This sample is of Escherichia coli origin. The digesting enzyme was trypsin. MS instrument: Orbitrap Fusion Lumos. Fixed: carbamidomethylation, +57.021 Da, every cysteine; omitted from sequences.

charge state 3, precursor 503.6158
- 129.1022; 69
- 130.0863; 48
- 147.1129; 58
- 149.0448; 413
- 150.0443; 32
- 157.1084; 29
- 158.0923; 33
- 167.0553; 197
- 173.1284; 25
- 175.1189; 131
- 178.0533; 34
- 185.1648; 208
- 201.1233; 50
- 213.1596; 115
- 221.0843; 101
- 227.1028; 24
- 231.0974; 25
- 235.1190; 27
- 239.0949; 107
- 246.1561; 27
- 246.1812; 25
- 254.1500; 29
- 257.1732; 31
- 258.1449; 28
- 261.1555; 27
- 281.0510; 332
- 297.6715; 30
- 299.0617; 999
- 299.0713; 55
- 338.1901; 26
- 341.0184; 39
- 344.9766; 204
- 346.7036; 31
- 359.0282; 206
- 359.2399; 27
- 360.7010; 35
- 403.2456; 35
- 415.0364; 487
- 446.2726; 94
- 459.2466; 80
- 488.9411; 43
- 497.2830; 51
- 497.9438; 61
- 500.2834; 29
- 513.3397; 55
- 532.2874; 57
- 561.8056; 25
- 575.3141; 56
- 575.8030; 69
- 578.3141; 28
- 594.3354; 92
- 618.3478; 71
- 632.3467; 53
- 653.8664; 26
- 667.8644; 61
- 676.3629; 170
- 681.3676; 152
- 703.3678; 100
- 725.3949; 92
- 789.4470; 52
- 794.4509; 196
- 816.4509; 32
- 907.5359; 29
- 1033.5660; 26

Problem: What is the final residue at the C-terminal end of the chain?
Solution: The residue is arginine (R).

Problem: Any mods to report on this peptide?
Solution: No, none.

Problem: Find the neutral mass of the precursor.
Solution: The expression (m/z − 1.00728) × 3 evaluates to 1507.826 Da.

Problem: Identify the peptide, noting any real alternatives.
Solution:
#1 RRYPFLTESLAR (prob. 0.99)

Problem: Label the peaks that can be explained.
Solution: y6 = 676.3629, y1 = 175.1189, b5-NH3 = 703.3678, y4 = 446.2726, b3-NH3 = 459.2466, b9++ = 575.8030, b11++ = 667.8644, parent-NH3+++ = 497.9438, b8++ = 532.2874, y5 = 575.3141, b10++ = 632.3467, y7 = 789.4470, b5++ = 360.7010, y1-NH3 = 158.0923, b6-NH3 = 816.4509, b2++ = 157.1084, y3 = 359.2399, y2 = 246.1561, y9 = 1033.5660

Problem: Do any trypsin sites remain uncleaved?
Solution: Missed sites: 2, after R1 and R2.

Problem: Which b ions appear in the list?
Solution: b2, b5, b8, b9, b10 and b11.

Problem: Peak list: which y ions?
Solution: y1, y2, y3, y4, y5, y6, y7 and y9.